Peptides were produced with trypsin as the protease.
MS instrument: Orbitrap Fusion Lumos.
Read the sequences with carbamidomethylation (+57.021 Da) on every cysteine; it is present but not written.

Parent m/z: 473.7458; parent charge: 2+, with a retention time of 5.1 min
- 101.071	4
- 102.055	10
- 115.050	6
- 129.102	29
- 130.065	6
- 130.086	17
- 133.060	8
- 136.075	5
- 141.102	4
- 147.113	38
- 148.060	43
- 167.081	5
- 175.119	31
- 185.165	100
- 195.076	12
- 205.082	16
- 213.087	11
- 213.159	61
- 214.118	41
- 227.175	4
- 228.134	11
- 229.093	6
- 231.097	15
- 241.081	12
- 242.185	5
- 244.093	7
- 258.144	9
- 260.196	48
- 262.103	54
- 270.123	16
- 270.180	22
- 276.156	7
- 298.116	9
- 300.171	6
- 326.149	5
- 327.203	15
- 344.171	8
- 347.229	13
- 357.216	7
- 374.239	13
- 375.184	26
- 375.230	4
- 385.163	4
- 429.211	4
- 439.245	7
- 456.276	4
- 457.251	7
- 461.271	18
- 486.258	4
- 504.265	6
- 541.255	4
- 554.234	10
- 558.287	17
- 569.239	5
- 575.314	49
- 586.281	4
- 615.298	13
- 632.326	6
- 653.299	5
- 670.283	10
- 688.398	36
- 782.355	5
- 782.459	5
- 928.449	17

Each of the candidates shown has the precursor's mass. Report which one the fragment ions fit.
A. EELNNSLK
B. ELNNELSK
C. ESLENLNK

EELNNSLK, listed as A. How many b and y ions match? 6 for A, 2 for B and 2 for C.

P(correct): 99%
Interpreted peaks: 102.055 [a1] | 129.102 [y1-18] | 130.086 [y1-17] | 147.113 [y1] | 231.097 [a2] | 241.081 [b2-18] | 242.185 [y2-18] | 260.196 [y2] | 347.229 [y3] | 429.211 [LNNS internal] | 461.271 [y4] | 558.287 [y5-17] | 575.314 [y5] | 688.398 [y6]